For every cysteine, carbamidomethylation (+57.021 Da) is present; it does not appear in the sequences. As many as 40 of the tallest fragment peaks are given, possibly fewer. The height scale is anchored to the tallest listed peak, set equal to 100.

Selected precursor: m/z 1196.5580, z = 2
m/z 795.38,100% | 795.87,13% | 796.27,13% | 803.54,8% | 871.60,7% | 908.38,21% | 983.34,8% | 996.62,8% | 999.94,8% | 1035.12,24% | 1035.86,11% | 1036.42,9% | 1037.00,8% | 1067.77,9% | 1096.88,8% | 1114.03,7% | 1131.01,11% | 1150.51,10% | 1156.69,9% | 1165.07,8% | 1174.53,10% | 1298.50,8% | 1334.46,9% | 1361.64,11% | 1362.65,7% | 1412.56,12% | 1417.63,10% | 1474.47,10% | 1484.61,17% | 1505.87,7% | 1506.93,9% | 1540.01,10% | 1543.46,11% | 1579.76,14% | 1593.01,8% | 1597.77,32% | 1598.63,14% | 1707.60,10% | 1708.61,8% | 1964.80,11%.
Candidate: GGISIGEADSPEEELLPYECVK
Estimated confidence: fairly confident
Elemental formula: C103H162N24O39S
Precursor mass error: -5.7 ppm
Stretches of unproven order: G1-I5, G6-A8, D9-E13, E14-L15, P17-K22
Peak labels: 795.38 y6, 908.38 y7, 983.34 y17(2+), 1150.51 y9, 1484.61 b15, 1579.76 b16-H2O, 1597.77 b16, 1598.63 b16 isotope, 1707.60 y14, 1708.61 y14 isotope, 1964.80 y17

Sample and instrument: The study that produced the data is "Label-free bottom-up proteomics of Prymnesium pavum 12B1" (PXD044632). Sample organism: Prymnesium parvum. The sample: strain: 12B1; material: lyophilized cell pellet; extract: tryptic peptides (urea/SDS lysate). Proteins were subjected to digestion with trypsin. Setup: Orbitrap Fusion, CID. Fragment m/z values are accurate only to about 0.5.